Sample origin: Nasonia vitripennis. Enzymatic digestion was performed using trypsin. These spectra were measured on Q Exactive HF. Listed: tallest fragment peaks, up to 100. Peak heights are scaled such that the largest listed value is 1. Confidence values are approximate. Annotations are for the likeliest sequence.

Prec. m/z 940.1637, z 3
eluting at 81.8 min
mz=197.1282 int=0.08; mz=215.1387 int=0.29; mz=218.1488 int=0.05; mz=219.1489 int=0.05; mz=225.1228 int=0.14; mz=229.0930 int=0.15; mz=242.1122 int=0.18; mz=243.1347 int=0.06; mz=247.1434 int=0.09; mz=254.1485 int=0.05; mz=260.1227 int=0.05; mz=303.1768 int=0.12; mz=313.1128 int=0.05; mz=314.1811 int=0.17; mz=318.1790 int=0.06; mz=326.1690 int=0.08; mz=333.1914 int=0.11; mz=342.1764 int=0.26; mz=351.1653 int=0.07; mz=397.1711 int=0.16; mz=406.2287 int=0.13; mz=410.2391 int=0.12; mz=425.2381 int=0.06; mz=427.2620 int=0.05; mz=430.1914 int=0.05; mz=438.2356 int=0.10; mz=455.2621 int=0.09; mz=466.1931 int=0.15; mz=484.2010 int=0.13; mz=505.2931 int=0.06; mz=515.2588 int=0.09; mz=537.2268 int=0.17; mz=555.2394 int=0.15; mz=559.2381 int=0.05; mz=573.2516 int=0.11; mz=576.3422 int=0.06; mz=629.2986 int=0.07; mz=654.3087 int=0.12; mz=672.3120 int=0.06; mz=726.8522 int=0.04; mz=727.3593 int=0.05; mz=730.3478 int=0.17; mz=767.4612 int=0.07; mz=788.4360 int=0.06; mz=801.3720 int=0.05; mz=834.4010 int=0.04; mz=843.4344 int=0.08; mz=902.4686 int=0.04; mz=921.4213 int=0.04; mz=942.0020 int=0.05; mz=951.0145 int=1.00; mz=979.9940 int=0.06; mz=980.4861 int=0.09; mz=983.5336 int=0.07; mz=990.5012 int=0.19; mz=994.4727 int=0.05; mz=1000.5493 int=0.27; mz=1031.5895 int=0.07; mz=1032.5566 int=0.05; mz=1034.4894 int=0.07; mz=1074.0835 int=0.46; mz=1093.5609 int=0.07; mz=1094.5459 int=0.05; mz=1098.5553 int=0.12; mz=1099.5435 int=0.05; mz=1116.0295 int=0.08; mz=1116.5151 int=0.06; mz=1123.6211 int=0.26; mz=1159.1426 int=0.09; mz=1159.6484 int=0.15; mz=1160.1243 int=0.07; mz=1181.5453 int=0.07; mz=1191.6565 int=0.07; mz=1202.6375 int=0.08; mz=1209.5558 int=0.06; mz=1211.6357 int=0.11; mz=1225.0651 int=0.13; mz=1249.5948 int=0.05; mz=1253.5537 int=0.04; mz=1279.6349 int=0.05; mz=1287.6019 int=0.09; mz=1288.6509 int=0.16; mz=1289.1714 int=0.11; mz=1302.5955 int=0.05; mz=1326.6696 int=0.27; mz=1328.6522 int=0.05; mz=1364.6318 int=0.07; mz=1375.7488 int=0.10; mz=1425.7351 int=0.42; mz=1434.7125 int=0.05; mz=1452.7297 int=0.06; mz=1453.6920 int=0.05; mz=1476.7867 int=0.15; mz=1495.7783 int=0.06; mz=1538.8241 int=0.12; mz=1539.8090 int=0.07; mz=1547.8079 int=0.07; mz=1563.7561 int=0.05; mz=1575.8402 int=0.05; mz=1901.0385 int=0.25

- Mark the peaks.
  y2+ +AK = 218.1488, y4+ +ST = 406.2287, y5+ +V = 505.2931, y6+ +A = 576.3422, y10+ = 1031.5895, y11+ +K = 1159.6484, y13+ +SE = 1375.7488, y14+ +T = 1476.7867, y15+ +V = 1575.8402, y15++ = 788.4360, y18+ +PLD = 1901.0385, y18++ = 951.0145, y19++ +V = 1000.5493, y20++ +F = 1074.0835, y21++ +V = 1123.6211, y22++ +A = 1159.1426, y23++ +S = 1202.6375, y25++ +GD = 1288.6509, b2+ +EL = 243.1347, b6+ = 573.2516, b7+ +V = 672.3120, y18-H2O++ = 942.0020, b2-H2O+ = 225.1228, b4-H2O+ = 397.1711, b5-H2O+ = 484.2010, b6-H2O+ = 555.2394, b7-H2O+ = 654.3087, b8-H2O+ = 801.3720, b14-H2O+ = 1425.7351, a2+ = 215.1387, internal VP = 197.1282, internal VF-CO = 219.1489, internal VF = 247.1434, internal AVF = 318.1790, internal PLD = 326.1690, internal VPLD = 425.2381

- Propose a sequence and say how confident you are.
  ELGDSAVFVPLDVTSEKDVQLAVSTAK (confidence 99%)
Likely interfering peptide: STAISMYFELDAKDC(cam)VFITNPDQR (3+, m/z 941.11): b3+ = 260.1227, y2+ = 303.1768, y4+ = 515.2588, y5+ = 629.2986, y6+ = 730.3478, y7+ = 843.4344, y8+ = 990.5012, y10+ = 1249.5948, y11+ = 1364.6318, y13+ = 1563.7561